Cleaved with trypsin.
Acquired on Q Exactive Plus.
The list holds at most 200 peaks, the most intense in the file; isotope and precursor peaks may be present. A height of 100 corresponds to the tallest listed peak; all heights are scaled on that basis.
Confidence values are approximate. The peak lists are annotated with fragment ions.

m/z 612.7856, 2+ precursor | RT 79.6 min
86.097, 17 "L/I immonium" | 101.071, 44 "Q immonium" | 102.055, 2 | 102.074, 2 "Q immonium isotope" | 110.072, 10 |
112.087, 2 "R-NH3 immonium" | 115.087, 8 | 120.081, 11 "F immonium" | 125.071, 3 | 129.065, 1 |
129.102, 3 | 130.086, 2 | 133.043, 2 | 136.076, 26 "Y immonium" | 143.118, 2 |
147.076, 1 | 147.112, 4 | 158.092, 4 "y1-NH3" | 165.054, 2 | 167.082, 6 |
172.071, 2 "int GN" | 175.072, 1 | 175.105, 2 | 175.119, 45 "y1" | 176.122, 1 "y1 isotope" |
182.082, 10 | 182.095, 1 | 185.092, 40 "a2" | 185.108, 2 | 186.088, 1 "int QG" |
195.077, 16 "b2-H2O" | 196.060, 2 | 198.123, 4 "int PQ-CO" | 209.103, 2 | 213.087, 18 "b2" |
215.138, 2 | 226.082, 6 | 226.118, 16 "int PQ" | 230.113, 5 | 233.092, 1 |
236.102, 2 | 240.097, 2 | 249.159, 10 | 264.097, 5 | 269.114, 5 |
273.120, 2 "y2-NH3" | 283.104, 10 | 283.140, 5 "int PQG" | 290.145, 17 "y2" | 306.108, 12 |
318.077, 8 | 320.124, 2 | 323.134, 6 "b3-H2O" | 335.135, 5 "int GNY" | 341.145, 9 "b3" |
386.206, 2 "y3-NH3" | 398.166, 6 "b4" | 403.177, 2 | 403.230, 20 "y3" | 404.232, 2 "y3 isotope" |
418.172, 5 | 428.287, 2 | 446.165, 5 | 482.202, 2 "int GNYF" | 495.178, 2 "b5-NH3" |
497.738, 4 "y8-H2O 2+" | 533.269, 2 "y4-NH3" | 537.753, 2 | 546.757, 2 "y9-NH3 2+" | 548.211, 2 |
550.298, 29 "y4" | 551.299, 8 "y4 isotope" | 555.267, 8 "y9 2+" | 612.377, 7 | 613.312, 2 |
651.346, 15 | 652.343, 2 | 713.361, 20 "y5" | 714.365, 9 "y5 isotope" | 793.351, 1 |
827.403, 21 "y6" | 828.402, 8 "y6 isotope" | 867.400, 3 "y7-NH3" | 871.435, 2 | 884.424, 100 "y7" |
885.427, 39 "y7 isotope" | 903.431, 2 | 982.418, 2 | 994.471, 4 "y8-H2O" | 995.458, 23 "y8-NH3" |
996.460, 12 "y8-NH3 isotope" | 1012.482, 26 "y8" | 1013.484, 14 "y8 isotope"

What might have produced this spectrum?
- DPQGNYFIDR - 99%